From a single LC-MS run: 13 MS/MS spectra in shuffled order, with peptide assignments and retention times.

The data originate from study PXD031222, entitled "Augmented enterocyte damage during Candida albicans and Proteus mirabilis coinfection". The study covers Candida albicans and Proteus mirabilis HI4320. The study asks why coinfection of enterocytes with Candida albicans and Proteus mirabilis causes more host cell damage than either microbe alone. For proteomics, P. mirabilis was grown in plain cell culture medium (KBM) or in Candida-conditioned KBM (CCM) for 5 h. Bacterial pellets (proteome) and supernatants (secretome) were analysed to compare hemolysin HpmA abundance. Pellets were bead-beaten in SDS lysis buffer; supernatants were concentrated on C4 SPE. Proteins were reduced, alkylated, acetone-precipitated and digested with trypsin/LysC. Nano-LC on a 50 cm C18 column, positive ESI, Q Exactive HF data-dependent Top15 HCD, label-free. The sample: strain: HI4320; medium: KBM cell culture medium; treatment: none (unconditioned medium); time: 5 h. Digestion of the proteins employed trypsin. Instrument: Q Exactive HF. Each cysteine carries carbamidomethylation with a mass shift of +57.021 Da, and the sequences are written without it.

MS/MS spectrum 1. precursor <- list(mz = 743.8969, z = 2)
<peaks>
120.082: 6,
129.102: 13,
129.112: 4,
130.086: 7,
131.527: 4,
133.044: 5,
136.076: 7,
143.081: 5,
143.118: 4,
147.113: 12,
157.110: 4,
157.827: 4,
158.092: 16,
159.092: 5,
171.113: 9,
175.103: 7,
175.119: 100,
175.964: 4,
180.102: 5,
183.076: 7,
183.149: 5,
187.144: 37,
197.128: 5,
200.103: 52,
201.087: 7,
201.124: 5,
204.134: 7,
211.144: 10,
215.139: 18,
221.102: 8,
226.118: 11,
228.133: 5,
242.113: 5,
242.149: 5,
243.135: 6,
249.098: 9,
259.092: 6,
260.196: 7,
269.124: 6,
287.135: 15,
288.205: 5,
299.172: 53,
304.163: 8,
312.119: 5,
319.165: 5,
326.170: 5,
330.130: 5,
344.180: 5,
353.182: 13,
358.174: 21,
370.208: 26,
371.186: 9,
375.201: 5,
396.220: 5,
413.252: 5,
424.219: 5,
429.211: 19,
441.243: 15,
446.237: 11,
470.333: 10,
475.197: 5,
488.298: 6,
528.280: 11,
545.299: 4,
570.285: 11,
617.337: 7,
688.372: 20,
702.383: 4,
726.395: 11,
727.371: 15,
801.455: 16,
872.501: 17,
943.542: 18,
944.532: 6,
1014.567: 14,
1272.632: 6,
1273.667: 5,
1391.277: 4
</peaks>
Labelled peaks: y(1) (175.119), y(4) (488.298), y(5) (617.337), y(6) (688.372), y(7) (801.455), y(8) (872.501), y(9) (943.542), y(10) (1014.567), y(12) (1272.632), b(2) (215.139), b(3) (344.180), y(1)-H2O (157.110), y(1)-NH3 (158.092), b(2)-H2O (197.128), b(3)-H2O (326.170), a(2) (187.144), internal EEA-H2O (312.119), internal EEA (330.130), imm. R (129.112)
Suggested sequence: TLEEAAALAEANKR
Chance of being right: 99%
Close rivals: none in contention
RT (min): 46.1

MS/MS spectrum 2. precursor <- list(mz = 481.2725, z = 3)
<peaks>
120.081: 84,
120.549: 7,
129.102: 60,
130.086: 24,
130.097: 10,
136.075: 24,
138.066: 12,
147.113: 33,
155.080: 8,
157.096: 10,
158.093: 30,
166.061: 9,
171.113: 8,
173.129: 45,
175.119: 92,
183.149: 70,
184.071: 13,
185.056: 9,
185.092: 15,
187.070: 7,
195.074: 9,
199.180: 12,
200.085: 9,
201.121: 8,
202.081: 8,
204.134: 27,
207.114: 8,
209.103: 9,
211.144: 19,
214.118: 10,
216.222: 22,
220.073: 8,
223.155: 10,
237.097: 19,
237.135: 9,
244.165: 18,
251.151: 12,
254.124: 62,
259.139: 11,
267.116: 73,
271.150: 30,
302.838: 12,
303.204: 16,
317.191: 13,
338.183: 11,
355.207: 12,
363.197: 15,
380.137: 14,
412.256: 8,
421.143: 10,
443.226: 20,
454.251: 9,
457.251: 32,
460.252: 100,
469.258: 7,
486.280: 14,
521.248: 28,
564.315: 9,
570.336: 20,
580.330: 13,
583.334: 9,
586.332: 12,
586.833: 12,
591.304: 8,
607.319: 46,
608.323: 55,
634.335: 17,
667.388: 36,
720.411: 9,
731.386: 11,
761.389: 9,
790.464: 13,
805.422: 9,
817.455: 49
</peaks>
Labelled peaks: y(1) (175.119), y(3) (363.197), y(4) (460.252), y(5) (607.319), y(6) (720.411), y(7) (817.455), y(10)++ (586.332), b(2) (271.150), y(1)-NH3 (158.093), y(2)-NH3 (259.139), y(4)-NH3 (443.226), b(2)-NH3 (254.124), b(5)-NH3 (608.323), internal RPT (355.207), imm. F (120.081), y(10)++ isotope (586.833)
Suggested sequence: NRPTRPIFPSTR
Chance of being right: 99%
Close rivals: none in contention
RT (min): 22.8

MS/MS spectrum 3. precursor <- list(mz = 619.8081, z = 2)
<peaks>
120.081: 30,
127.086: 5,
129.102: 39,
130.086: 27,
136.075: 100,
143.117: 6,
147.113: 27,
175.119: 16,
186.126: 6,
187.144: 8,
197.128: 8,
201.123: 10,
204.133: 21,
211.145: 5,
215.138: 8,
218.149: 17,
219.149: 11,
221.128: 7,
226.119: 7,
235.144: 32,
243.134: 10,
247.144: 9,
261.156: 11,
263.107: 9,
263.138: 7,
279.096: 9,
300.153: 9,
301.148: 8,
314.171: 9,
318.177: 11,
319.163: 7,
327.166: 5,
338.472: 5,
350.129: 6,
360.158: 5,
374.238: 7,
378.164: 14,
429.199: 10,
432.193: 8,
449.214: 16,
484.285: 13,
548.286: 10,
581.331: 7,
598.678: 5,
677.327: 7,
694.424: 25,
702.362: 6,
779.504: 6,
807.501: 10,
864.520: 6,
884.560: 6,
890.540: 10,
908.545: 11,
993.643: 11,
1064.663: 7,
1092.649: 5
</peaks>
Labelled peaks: y(1) (147.113), y(2) (204.133), y(3) (318.177), y(4) (449.214), y(5) (548.286), y(6) (677.327), b(2) (263.138), b(3) (378.164), y(1)-H2O (129.102), y(1)-NH3 (130.086), y(3)-NH3 (301.148), y(4)-NH3 (432.193), b(3)-H2O (360.158), a(2) (235.144), internal LE-CO (215.138), internal LE (243.134), internal YD (279.096), internal DAL (300.153), internal ALE (314.171), internal DALE (429.199), imm. Y (136.075)
Suggested sequence: VYDALEVMNGK
Chance of being right: 99%
Close rivals: none in contention
RT (min): 71.0

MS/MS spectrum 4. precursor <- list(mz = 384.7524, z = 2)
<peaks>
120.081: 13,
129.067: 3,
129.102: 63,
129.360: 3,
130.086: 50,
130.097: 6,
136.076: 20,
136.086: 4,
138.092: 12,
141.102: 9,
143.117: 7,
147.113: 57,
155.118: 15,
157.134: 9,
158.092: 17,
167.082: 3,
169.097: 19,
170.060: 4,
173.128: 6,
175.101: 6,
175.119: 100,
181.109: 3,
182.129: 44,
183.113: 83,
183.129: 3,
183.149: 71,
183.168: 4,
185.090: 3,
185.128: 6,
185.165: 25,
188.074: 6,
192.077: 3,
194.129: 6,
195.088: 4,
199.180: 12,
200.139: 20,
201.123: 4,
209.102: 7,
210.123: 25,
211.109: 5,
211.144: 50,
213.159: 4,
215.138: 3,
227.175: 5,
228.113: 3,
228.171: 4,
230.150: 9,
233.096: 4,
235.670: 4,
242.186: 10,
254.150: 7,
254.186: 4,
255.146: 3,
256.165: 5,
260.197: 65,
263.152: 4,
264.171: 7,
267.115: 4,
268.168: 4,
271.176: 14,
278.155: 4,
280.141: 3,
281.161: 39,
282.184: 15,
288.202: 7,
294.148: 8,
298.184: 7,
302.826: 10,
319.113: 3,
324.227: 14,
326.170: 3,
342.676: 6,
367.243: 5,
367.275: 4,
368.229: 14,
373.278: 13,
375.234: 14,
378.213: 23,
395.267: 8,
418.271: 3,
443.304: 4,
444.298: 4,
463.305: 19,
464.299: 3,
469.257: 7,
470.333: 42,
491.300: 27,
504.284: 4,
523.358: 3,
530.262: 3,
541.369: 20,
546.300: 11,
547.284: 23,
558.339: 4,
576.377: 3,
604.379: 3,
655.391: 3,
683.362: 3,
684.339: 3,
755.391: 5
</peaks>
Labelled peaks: y(1) (147.113), y(2) (260.197), y(3) (373.278), y(4) (470.333), y(4)++ (235.670), y(5) (541.369), y(1)-H2O (129.102), y(1)-NH3 (130.086), y(2)-H2O (242.186), b(2)-H2O (210.123), b(2)-NH3 (211.109), b(3)-H2O (281.161), b(4)-H2O (378.213), b(5)-H2O (491.300), b(6)-H2O (604.379), a(2) (200.139), a(3) (271.176), internal PIL (324.227), internal APIL (395.267)
Suggested sequence: QVAPILK
Chance of being right: 95%
Close rivals: none in contention
RT (min): 28.2

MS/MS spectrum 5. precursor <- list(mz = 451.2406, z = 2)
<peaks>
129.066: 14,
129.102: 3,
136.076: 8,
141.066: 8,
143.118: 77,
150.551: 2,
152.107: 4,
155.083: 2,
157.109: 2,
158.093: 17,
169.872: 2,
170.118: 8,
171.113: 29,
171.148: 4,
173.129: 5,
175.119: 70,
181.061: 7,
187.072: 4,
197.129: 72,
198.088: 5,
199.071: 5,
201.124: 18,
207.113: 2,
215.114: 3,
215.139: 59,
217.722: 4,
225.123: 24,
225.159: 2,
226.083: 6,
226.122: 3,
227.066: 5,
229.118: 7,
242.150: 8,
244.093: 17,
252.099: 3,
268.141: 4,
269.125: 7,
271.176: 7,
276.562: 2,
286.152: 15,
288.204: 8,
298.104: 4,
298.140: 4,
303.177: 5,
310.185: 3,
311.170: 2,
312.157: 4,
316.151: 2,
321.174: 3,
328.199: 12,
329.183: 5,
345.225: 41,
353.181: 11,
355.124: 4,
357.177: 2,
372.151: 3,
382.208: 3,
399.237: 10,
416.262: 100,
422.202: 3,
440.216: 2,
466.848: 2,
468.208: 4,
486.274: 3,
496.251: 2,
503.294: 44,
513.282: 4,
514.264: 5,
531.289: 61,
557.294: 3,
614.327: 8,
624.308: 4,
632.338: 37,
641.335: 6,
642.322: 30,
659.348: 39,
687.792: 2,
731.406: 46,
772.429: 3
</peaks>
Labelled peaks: y(1) (175.119), y(2) (288.204), y(3) (345.225), y(4) (416.262), y(5) (531.289), y(6) (659.348), y(7) (772.429), y(1)-H2O (157.109), y(1)-NH3 (158.093), y(2)-NH3 (271.176), y(3)-NH3 (328.199), y(4)-NH3 (399.237), y(5)-H2O (513.282), y(5)-NH3 (514.264), y(6)-H2O (641.335), y(6)-NH3 (642.322), y(6)-H2O++ (321.174), b(2)-H2O (225.123), b(3)-H2O (353.181), b(4)-H2O (468.208), a(2) (215.139), internal AG (129.066), internal GI-CO (143.118), internal GI (171.113), internal DA (187.072), internal LQ (242.150), internal QD (244.093), internal LQD (357.177), internal QDAG (372.151)
Suggested sequence: ELQDAGIR
Chance of being right: 99%
Close rivals: none in contention
RT (min): 22.9

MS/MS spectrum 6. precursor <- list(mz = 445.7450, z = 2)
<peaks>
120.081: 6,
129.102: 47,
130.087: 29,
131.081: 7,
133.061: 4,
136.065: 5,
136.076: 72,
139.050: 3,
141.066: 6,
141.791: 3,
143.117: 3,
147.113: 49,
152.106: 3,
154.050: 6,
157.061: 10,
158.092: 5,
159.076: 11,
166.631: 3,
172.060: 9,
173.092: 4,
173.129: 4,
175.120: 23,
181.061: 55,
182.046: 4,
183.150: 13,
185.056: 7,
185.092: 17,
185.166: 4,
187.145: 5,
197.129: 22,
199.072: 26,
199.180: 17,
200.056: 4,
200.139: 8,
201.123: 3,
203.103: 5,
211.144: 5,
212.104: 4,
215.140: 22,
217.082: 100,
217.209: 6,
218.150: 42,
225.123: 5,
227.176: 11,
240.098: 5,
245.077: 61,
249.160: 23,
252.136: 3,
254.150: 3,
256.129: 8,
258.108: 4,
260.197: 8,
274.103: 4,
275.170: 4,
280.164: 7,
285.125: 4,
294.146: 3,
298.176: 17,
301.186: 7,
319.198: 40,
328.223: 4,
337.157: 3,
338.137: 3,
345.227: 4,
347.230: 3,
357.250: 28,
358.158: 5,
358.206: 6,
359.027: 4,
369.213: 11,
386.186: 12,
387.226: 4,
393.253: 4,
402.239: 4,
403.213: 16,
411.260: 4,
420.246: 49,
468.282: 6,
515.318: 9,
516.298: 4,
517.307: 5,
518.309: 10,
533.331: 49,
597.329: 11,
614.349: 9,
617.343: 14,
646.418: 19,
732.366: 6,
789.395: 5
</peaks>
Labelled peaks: y(1) (147.113), y(2) (218.150), y(3) (319.198), y(4) (420.246), y(5) (533.331), y(6) (646.418), b(2) (245.077), b(3) (358.158), y(1)-H2O (129.102), y(1)-NH3 (130.087), y(2)-H2O (200.139), y(2)-NH3 (201.123), y(3)-H2O (301.186), y(4)-H2O (402.239), y(5)-H2O (515.318), y(5)-NH3 (516.298), a(2) (217.082), internal TA (173.092), internal TT-H2O (185.092), internal LT-CO (187.145), internal LT-H2O (197.129), internal IL-CO (199.180), internal TT (203.103), internal LT (215.140), internal IL (227.176), internal ILT (328.223), internal LTTA (387.226)
Suggested sequence: DEILTTAK
Chance of being right: 99%
Close rivals: none in contention
RT (min): 25.3

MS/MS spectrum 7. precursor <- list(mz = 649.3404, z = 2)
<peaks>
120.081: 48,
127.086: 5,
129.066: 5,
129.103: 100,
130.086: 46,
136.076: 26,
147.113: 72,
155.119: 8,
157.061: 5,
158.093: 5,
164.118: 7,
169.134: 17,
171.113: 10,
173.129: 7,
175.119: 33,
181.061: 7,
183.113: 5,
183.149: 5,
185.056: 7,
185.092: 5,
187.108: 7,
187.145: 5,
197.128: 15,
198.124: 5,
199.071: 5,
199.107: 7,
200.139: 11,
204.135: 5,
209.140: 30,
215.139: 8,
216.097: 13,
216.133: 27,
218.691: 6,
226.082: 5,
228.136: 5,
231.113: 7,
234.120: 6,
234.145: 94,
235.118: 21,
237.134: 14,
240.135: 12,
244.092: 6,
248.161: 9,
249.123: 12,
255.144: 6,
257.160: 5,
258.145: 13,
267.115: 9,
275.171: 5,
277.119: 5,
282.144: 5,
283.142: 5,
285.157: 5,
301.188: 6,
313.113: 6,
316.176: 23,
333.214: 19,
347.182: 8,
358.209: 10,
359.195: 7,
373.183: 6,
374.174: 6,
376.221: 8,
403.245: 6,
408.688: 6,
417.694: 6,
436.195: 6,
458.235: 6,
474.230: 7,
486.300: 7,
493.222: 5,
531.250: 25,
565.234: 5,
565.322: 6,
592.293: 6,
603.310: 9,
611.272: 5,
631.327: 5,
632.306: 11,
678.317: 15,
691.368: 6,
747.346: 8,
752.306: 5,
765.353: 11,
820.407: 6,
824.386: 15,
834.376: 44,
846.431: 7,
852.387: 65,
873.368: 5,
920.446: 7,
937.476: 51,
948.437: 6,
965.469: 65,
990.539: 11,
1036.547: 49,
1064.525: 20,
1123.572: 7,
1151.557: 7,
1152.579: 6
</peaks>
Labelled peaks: y(1) (147.113), y(2) (234.145), y(3) (333.214), b(3) (373.183), b(4) (474.230), b(5) (531.250), b(6) (678.317), b(7) (765.353), b(8) (852.387), b(9) (965.469), b(11) (1151.557), y(1)-H2O (129.103), y(1)-NH3 (130.086), y(2)-H2O (216.133), y(11)-H2O (1123.572), b(7)-H2O (747.346), b(7)-H2O++ (374.174), b(8)-H2O (834.376), b(8)-H2O++ (417.694), b(9)-NH3 (948.437), a(8) (824.386), a(9) (937.476), internal VS (187.108), imm. F (120.081)
Suggested sequence: RSETGFSSLVSK
Chance of being right: 99%
Close rivals: none in contention
RT (min): 32.4

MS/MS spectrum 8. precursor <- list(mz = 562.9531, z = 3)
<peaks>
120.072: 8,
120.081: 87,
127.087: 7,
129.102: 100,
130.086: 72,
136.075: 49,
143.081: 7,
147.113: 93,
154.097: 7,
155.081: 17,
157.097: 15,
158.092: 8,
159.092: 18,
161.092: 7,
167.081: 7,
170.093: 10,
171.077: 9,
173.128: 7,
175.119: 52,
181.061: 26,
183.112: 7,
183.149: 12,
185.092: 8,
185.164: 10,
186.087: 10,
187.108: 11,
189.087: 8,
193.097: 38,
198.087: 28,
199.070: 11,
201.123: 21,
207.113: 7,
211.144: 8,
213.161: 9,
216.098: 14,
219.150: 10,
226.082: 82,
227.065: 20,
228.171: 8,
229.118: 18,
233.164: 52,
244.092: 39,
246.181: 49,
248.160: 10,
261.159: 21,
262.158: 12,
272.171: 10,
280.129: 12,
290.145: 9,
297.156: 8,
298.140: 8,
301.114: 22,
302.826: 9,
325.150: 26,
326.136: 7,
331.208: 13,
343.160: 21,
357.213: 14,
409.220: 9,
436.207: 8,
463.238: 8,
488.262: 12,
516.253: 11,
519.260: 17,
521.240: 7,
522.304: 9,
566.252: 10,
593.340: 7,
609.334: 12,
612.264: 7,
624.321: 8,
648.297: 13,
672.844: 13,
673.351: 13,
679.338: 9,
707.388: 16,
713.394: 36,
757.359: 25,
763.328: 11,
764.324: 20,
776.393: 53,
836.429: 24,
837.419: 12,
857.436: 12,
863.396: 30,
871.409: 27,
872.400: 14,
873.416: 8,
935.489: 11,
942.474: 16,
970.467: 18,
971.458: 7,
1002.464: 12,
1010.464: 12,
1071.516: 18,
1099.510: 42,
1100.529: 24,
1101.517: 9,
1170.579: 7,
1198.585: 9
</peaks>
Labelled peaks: y(1) (147.113), y(2) (246.181), y(8) (857.436), y(11)++ (624.321), y(12)++ (672.844), b(2) (244.092), b(3) (343.160), b(10) (1099.510), y(1)-H2O (129.102), y(1)-NH3 (130.086), y(2)-H2O (228.171), y(3)-H2O (357.213), b(2)-H2O (226.082), b(2)-NH3 (227.065), b(3)-H2O (325.150), b(3)-NH3 (326.136), b(12)-NH3++ (648.297), a(2) (216.098), a(10) (1071.516), internal PSFR (488.262), internal PGDNVE (612.264), imm. F (120.081), y(12)++ isotope (673.351)
Suggested sequence: QDVPSFRPGDNVEVK
Chance of being right: 99%
Close rivals: none in contention
RT (min): 53.5

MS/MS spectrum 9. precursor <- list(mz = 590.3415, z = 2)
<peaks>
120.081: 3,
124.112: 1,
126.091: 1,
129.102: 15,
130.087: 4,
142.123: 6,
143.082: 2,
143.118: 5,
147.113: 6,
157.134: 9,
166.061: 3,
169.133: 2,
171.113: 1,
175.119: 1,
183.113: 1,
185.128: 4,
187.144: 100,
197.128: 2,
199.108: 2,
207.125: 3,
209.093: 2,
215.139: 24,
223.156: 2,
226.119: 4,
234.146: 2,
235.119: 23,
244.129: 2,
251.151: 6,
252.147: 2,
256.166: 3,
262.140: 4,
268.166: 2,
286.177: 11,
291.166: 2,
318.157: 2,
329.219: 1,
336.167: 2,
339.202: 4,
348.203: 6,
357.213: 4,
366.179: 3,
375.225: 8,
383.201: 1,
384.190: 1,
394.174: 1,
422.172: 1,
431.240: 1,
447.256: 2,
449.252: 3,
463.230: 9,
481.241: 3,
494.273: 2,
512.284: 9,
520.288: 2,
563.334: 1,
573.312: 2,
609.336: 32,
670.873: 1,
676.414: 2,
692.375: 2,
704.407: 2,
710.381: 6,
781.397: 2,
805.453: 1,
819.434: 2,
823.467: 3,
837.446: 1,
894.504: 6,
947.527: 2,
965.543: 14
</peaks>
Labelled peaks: y(1) (147.113), y(2) (262.140), y(3) (375.225), y(4) (512.284), y(5) (609.336), y(6) (710.381), y(7) (823.467), y(8) (894.504), y(9) (965.543), b(2) (215.139), b(3) (286.177), b(4) (357.213), b(8) (805.453), y(1)-H2O (129.102), y(1)-NH3 (130.087), y(2)-H2O (244.129), y(4)-H2O (494.273), y(6)-H2O (692.375), y(9)-H2O (947.527), b(2)-H2O (197.128), b(3)-H2O (268.166), b(4)-H2O (339.202), a(2) (187.144), a(4) (329.219), internal AA (143.082), internal IA-CO (157.134), internal TP-CO (171.113), internal IA (185.128), internal TP (199.108), internal PH-CO (207.125), internal HL-CO (223.156), internal PH (235.119), internal HL (251.151), internal IAA (256.166), internal TPH-H2O (318.157), internal TPH (336.167), internal PHL (348.203), internal HLD (366.179), internal LTPH (449.252), internal PHLD (463.230)
Suggested sequence: TIAALTPHLDK
Chance of being right: 99%
Close rivals: none in contention
RT (min): 45.9

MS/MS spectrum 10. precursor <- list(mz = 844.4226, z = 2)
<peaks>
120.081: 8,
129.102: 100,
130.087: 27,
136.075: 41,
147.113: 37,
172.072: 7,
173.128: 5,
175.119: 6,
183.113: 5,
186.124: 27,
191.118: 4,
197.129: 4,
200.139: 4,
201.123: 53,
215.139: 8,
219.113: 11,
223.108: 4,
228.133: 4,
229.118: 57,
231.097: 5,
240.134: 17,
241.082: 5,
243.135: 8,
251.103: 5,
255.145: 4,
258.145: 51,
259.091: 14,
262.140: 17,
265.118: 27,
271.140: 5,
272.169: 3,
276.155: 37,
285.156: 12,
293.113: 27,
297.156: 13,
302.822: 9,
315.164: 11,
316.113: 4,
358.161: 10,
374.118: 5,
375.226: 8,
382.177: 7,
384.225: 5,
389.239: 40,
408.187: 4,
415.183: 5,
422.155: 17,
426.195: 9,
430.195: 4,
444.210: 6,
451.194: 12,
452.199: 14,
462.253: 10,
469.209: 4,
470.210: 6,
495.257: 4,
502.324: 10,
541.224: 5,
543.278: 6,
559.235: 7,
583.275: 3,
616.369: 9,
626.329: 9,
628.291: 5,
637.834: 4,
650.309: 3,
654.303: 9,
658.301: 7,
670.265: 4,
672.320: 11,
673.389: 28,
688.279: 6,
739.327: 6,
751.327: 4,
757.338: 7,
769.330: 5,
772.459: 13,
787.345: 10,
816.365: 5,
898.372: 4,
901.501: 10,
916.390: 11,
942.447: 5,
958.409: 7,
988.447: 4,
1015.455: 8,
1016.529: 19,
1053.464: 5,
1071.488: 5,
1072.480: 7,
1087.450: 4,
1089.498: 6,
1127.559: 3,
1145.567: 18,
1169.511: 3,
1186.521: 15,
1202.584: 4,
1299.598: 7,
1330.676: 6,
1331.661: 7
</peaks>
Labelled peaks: y(1) (147.113), y(2) (276.155), y(3) (389.239), y(4) (502.324), y(5) (616.369), y(6) (673.389), y(7) (772.459), y(8) (901.501), y(9) (1016.529), y(10) (1145.567), y(12) (1330.676), b(2) (229.118), b(3) (358.161), b(4) (415.183), b(5) (543.278), b(6) (672.320), b(7) (787.345), b(8) (916.390), b(9) (1015.455), b(10) (1072.480), b(11) (1186.521), b(12) (1299.598), b(12)++ (650.309), y(1)-H2O (129.102), y(1)-NH3 (130.087), y(2)-H2O (258.145), y(10)-H2O (1127.559), b(6)-H2O (654.303), b(7)-H2O (769.330), b(8)-H2O (898.372), a(2) (201.123), internal GN (172.072), internal GK (186.124), internal NI-CO (200.139), internal IE-CO (215.139), internal NI (228.133), internal EE-CO (231.097), internal EE-H2O (241.082), internal IE (243.135), internal EE (259.091), internal VGN (271.140), internal GNI (285.156), internal EGK-H2O (297.156), internal EGK (315.164), internal EEG (316.113), internal EDE (374.118), internal VGNI (384.225), internal GKED (430.195), internal EEGK (444.210)
Suggested sequence: VEEGKEDEVGNIIEK
Chance of being right: 99%
Close rivals: none in contention
RT (min): 35.9

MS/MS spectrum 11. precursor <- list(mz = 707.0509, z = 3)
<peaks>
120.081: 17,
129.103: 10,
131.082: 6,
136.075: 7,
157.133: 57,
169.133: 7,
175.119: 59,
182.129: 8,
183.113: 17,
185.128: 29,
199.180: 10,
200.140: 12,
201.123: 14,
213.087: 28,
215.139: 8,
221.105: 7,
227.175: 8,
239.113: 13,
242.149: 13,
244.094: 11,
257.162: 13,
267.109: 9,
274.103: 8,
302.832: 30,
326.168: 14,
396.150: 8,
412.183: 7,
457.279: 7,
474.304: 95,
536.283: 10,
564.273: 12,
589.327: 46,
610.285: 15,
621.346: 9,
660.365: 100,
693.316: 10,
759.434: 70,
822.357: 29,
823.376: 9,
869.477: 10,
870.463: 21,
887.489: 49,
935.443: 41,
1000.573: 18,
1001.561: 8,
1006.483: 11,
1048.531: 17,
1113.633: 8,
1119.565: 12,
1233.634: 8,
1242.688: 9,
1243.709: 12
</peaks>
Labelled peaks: y(1) (175.119), y(4) (474.304), y(5) (589.327), y(6) (660.365), y(7) (759.434), y(8) (887.489), y(9) (1000.573), y(11) (1242.688), b(2) (185.128), b(9) (1006.483), b(10) (1119.565), y(2)-NH3 (257.162), y(4)-NH3 (457.279), y(8)-H2O (869.477), y(8)-NH3 (870.463), a(2) (157.133), internal SL-H2O (183.113), internal LI-CO (199.180), internal SL (201.123), internal PD (213.087), internal LT (215.139), internal TH-H2O (221.105), internal LI (227.175), internal TH (239.113), internal IQ (242.149), internal HE (267.109), internal ADS (274.103), internal PDL (326.168), internal HEE (396.150), internal PDLTH (564.273), internal PDLTHE (693.316)
Suggested sequence: IAPDLTHEELIQVADSLVR
Chance of being right: 99%
Close rivals: none in contention
RT (min): 153.3

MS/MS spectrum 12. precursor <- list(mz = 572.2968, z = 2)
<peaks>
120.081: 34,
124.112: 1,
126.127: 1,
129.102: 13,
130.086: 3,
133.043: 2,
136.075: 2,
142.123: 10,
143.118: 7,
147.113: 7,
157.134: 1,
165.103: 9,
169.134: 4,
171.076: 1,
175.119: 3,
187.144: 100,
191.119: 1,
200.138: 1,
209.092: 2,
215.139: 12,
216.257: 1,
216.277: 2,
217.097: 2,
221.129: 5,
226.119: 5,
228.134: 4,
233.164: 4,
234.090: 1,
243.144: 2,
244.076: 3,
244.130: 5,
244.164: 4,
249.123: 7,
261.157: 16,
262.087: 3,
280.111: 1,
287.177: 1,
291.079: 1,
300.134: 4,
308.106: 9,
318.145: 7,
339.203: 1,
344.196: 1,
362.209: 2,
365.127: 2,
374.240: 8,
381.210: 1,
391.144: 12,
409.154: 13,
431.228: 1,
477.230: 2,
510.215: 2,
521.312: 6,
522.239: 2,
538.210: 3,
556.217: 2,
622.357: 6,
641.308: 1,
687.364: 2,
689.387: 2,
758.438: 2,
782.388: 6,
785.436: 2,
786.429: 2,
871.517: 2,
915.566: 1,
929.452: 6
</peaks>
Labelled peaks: y(1) (147.113), y(2) (261.157), y(3) (374.240), y(4) (521.312), y(5) (622.357), y(6) (782.388), y(7) (929.452), b(2) (215.139), b(3) (362.209), b(4) (522.239), y(1)-H2O (129.102), y(1)-NH3 (130.086), y(2)-H2O (243.144), y(2)-NH3 (244.130), b(3)-H2O (344.196), a(2) (187.144), internal LN-CO (200.138), internal TF-CO (221.129), internal LN (228.134), internal CT-CO (234.090), internal CT-H2O (244.076), internal TF (249.123), internal CT (262.087), internal FC-CO (280.111), internal FC (308.106), internal FCT-H2O (391.144), internal FCT (409.154), imm. F (120.081), imm. C(cam) (133.043)
Suggested sequence: TIFCTFLNK
Chance of being right: 99%
Close rivals: none in contention
RT (min): 101.0

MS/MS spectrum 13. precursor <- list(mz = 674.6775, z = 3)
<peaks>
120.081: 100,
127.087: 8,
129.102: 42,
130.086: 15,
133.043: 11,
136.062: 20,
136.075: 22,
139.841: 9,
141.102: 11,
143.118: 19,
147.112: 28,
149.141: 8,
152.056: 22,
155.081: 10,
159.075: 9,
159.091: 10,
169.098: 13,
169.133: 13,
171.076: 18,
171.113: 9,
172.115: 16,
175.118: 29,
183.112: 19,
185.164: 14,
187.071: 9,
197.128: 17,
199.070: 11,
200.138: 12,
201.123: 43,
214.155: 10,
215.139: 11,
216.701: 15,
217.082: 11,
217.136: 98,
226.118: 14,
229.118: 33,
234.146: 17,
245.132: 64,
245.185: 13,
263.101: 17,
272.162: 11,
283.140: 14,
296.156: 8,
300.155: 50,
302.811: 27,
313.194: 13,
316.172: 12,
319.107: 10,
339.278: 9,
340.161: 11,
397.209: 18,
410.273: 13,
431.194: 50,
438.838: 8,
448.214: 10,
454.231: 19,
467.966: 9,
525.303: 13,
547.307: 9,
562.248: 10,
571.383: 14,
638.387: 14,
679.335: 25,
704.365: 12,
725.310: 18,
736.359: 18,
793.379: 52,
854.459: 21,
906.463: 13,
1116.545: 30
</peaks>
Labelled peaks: y(1) (147.112), y(2) (234.146), y(3) (397.209), y(4) (454.231), y(6) (679.335), y(7) (736.359), y(8) (793.379), y(9) (906.463), b(4) (410.273), b(5) (525.303), b(6) (638.387), b(8) (854.459), b(10) (1116.545), y(1)-H2O (129.102), y(1)-NH3 (130.086), y(5)-NH3++ (283.140), b(4)-NH3++ (197.128), internal ALD (300.155), internal GGPQ (340.161), imm. F (120.081), imm. Y (136.075)
Suggested sequence: KPALDLSEFDIGGPQGYSK
Chance of being right: 99%
Close rivals: none in contention
RT (min): 124.7